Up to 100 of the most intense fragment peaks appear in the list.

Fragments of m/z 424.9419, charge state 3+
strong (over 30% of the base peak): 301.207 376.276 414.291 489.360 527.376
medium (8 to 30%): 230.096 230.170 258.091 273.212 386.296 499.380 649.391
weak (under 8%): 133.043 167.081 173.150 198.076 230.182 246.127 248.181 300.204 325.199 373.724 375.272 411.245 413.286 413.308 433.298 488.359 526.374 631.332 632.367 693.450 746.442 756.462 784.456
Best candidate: [+229.1629]-AILPC[+57.0215]IK[+229.1629], low, 45%; alternatively [+229.1629]-AIIPC[+57.0215]IK[+229.1629], low, 45%
The sequence fits with Ile and with Leu.
Measured neutral mass: 1271.804 Da
Labelled peaks for the leading candidate:
| m/z | ion |
|---|---|
| 414.291 | b2 |
| 376.276 | y1 |
| 301.207 | b1 |
| 527.376 | b3 |
| 489.360 | y2 |
| 230.170 | intact tag |
| 386.296 | a2 |
| 649.391 | y3 |
| 230.096 | internal-PC[+57.0215]-CO |
| 273.212 | a1 |
| 258.091 | internal-PC[+57.0215] |
| 499.380 | a3 |
| 746.442 | y4 |
| 373.724 | y4++ |
| 756.462 | a5 |
| 632.367 | y3-NH3 |
| 784.456 | b5 |
| 325.199 | y3++ |
| 133.043 | immonium C(cam) |

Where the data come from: Organism(s): Homo sapiens. Recorded for this sample: material: lung tissue; clinical group: never-smoker lung adenocarcinoma without EGFR or ALK alteration; extract: tryptic peptides, high-pH reversed-phase fraction, global proteome; fraction: 3. Digest: trypsin. Note that the data were acquired on Q Exactive with HCD fragmentation.